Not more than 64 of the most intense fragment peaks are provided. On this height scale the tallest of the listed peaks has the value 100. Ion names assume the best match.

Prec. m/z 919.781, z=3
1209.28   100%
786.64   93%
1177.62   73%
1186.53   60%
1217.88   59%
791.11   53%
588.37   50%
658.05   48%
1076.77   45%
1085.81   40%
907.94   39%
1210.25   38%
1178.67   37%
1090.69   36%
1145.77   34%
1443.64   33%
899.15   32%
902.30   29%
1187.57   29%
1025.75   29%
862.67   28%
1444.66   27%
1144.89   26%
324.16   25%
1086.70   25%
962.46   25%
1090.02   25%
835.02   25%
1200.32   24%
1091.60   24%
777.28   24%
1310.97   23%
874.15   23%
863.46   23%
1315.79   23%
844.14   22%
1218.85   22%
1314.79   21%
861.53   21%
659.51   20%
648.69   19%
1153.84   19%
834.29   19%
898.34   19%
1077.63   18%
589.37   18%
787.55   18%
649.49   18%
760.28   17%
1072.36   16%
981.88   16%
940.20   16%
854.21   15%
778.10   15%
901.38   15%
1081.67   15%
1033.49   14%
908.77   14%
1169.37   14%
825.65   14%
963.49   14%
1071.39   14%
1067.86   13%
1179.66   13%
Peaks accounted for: 588.37 y_6+; 659.51 y_7+; 861.53 y_9+; 962.46 y_10+; 1033.49 y_11+; 1090.69 y_12+; 1314.79 y_14+; 658.05 y_14++; 786.64 y_17++; 844.14 y_18++; 981.88 y_20++; 1025.75 y_21++; 1090.02 y_22++; 1153.84 y_23++; 1217.88 y_24++; 1310.97 y_25++; 874.15 y_25+++; 324.16 b_2+; 1071.39 b_8+; 1186.53 b_9+; 1443.64 b_12+; 791.11 b_13++; 834.29 b_14++; 898.34 b_16++; 1085.81 b_20++; 777.28 b_6-H2O+ or y_17-H2O++; 1177.62 y_13+ or b_22++; 963.49 y_10+ isotope; 1091.60 y_12+ isotope; 1187.57 b_9+ isotope; 1444.66 b_12+ isotope
Best hit: HWQQQSYLDSGIHSGATTTAPSLSGK, 99%
Mods: none; Formula: C119H181N35O41; Intensity explained: 55%; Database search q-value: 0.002; Taxon: Homo sapiens; Measured neutral mass: 2756.321 Da

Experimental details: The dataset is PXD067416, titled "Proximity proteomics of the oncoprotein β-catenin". Derived from Homo sapiens. The sample: strain: HEK293T; material: cells, streptavidin pull-down of biotinylated proteins; genotype: BioID-CTNNB1 fusion, transient; treatment: biotin; dose: 50 µM biotin; time: 18 h biotin labelling; medium: DMEM with 10% fetal bovine serum. Enzyme used for proteolysis: trypsin. The fragmentation method was CID, and the measurements were made on LTQ Orbitrap Velos. MS2 resolution: low (0.5 m/z tolerance).